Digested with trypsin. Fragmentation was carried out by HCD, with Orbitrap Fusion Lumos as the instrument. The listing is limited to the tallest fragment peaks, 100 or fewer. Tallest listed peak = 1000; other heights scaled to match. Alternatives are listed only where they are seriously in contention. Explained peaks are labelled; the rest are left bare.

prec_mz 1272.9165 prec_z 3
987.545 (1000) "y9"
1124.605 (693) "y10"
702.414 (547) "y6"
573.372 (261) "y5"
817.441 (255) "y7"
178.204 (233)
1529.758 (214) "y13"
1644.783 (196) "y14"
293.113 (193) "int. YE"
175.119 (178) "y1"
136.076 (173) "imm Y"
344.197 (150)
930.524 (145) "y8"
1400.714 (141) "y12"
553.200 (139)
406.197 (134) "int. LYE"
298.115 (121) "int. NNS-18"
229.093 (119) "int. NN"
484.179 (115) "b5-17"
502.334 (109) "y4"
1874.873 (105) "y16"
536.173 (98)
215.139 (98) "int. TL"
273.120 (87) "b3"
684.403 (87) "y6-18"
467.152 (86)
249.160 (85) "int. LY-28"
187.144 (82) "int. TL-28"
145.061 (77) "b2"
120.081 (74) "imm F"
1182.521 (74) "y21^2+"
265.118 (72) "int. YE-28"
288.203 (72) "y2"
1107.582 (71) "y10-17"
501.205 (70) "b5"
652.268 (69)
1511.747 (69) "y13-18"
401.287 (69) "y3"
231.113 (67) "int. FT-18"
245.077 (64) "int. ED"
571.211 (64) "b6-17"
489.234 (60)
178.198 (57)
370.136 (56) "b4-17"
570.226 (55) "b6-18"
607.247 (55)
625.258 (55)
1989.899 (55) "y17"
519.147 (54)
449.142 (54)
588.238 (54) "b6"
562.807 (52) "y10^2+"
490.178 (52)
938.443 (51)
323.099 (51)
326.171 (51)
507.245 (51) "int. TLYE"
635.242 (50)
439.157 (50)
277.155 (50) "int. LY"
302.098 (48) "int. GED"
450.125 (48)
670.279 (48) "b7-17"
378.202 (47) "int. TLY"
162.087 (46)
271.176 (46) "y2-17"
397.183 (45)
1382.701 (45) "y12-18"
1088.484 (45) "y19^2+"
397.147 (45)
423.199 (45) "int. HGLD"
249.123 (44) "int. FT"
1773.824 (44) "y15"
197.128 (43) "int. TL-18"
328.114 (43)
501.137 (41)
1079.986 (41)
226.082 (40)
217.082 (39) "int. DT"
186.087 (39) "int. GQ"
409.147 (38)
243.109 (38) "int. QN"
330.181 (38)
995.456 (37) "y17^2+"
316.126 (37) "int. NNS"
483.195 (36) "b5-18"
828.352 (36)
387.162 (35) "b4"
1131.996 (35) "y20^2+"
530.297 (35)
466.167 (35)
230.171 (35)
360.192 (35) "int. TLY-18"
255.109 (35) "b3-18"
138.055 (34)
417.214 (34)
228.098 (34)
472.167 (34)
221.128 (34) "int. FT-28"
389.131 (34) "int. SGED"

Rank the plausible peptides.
{"SGQNNSVFTLYELTSGEDTEDEEFHGLDEATLLR": "near certain"}

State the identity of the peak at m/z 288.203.
Peak m/z 288.203 -> y2: the last 2 residues (LR), charge 1+.